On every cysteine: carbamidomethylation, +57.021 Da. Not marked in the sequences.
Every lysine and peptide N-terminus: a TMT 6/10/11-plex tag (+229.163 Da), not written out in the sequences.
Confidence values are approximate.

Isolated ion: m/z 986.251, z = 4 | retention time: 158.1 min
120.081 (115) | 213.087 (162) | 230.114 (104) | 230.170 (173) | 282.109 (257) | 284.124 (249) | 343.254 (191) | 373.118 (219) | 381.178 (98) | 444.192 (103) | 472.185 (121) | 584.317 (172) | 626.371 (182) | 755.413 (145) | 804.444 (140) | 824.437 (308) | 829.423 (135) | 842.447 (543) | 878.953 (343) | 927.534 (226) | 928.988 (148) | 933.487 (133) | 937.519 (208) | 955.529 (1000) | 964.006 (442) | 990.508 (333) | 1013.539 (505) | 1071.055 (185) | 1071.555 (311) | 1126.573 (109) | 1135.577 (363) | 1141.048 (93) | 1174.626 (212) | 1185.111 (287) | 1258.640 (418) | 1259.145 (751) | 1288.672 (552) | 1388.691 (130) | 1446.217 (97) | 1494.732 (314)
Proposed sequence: LPADESLPDCVFVEDVAVVCEETALITRPGAPSR - probable, 90%
Formula: C168[13C]4H278N43[15N]O57S2
Calculated mass: 3940.9753 Da
Explained intensity: 74%
Bonds covered: 14 of 33
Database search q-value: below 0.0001
Protein match: Dimethylargininase (DDAH1, A0ABI7YPM5)
Residues: 65-98
Neutral mass: 3940.975 Da
Order taken from the database: P2-D4, P8-V11, A17-V18, C20-R28, P29-R34
Interpreted peaks: 955.529 is b7, 1259.145 is y23(2+) 13C, 842.447 is b6, 1013.539 is y19(2+), 964.006 is y18(2+), 1258.640 is y23(2+), 1135.577 is y21(2+), 878.953 is y16(2+), 1071.555 is y20(2+) 13C, 824.437 is b6-H2O, 1185.111 is y22(2+), 284.124 is PAD internal, 927.534 is a7, 373.118 is PDC internal, 937.519 is b7-H2O, 343.254 is b1, 1071.055 is y20(2+), 626.371 is b4, 230.170 is whole tag, 584.317 is y6, 213.087 is PD internal, 755.413 is b5, 829.423 is y15(2+), 472.185 is PDCV internal, 120.081 is imm. F, 1126.573 is y21-H2O(2+)

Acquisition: This sample is of Felis catus origin. Sample conditions: material: kidney medulla. Proteins were cut into peptides with trypsin. Acquisition instrument: Orbitrap Fusion Lumos.